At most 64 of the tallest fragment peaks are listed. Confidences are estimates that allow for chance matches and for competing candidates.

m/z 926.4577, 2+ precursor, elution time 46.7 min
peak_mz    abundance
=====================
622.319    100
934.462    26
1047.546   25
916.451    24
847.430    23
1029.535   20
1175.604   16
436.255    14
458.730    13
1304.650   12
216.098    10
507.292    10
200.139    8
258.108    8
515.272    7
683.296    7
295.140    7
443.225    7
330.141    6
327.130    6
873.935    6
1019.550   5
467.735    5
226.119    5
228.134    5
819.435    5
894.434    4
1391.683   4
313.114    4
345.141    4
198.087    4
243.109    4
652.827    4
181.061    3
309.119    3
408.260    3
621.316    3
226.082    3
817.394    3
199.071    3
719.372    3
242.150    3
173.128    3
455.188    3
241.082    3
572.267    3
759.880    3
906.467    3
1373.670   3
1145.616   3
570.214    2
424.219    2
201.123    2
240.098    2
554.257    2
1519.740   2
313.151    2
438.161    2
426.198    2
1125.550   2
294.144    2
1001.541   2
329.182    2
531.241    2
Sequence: [TMTpro]-MADPQSIQESQNLS
Est. probability: 0.99
Runners-up: n/a
Precursor error: +0.2 ppm | Matched intensity: 79% | Bonds covered: 11 of 13 | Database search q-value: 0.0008 | Neutral mass: 1850.901 Da | Peptide ends: one end was not made by the enzyme | Order taken from the database: N12-S14
Assigned peaks: 198.087 is internal-QS-H2O; 200.139 is internal-NL-CO; 201.123 is y2-H2O; 216.098 is internal-QS; 226.119 is internal-PQ; 228.134 is internal-NL; 240.098 is internal-QE-H2O; 242.150 is internal-IQ; 243.109 is internal-QN; 258.108 is internal-QE; 295.140 is internal-PQS-H2O; 313.151 is internal-PQS; 327.130 is internal-QES-H2O; 329.182 is internal-QSI; 330.141 is internal-SQN; 345.141 is internal-QES; 408.260 is a1; 436.255 is b1; 443.225 is y4-H2O; 507.292 is b2; 531.241 is y5-NH3; 622.319 is b3; 719.372 is b4; 819.435 is a5; 847.430 is b5; 906.467 is a6; 916.451 is b6-H2O; 934.462 is b6; 1019.550 is a7; 1029.535 is b7-H2O; 1047.546 is b7; 1175.604 is b8; 1304.650 is b9; 1373.670 is b10-H2O; 1391.683 is b10; 1519.740 is b11

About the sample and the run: Derived from Mus musculus. The sample: extract: streptavidin-enriched biotinylated proteins; fraction: fraction 3. The protease used was trypsin. Which fragmentation method? HCD.